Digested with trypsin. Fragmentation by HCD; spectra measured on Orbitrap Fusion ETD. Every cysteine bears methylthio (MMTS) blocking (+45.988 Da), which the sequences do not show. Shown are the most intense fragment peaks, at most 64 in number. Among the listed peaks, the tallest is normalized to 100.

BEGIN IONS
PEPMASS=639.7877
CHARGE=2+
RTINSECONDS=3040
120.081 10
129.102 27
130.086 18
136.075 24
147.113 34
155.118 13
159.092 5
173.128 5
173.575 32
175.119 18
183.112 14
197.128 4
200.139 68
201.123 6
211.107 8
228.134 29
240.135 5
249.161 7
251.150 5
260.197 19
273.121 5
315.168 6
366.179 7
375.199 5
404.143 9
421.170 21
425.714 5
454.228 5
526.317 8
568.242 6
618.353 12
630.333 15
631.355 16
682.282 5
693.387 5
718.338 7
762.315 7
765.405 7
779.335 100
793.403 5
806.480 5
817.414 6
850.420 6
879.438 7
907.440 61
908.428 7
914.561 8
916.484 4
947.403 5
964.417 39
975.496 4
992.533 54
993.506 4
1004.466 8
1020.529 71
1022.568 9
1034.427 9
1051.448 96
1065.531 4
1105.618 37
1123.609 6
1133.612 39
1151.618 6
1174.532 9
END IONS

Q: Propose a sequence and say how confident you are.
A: NLSGQPNFPCR
ID confidence: 99%

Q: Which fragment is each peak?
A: 120.08: imm(F); 175.12: y1; 200.14: a2; 211.11: b2-NH3; 228.13: b2; 273.12: int. SGQ; 315.17: b3; 404.14: y3-NH3; 421.17: y3; 568.24: y4; 682.28: y5; 762.32: y6-NH3; 779.34: y6; 964.42: y8; 1034.43: y9-NH3; 1051.45: y9
Likely also present: RTPFGAYGGLLK, 2+, precursor 640.36. Ions: 147.11: y1; 260.20: y2; 630.33: b6; 793.40: b7; 850.42: b8; 907.44: b9; 1020.53: b10; 1022.57: y10; 1133.61: b11